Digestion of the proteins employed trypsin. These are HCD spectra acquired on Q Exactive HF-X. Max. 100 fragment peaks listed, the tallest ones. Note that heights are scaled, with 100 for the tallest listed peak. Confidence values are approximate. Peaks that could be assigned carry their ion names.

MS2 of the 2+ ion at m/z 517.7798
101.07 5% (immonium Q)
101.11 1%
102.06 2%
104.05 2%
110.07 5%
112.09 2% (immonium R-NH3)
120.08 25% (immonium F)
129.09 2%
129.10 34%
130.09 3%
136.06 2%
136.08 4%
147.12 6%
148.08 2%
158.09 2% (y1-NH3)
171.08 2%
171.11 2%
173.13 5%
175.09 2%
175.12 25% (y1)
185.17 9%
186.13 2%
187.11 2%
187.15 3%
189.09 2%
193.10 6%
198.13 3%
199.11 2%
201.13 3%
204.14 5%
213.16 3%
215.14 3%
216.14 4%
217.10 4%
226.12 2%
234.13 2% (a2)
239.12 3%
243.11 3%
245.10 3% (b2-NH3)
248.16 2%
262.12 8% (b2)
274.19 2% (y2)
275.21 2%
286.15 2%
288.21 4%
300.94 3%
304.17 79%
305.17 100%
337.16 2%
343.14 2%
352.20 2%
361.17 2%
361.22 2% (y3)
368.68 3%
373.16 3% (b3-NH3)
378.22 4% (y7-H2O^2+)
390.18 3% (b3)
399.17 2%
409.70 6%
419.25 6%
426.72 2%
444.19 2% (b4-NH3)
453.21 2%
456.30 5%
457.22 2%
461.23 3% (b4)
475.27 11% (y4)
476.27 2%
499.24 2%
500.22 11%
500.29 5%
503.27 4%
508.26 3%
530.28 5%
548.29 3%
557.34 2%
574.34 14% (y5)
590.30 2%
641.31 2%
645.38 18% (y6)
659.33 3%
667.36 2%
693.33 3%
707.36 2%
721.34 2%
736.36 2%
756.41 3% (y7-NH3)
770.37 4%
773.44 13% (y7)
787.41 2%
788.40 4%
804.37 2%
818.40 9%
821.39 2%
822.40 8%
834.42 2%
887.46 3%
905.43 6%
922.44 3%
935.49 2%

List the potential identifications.
FNQAVNSVR (0.99)

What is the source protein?
Alcohol dehydrogenase (adhP, A0A2R7ZZ46, Carnobacterium divergens), residues 245 to 253; the same sequence is also encoded elsewhere (other genes: 2).

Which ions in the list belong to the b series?
b2, b3 and b4.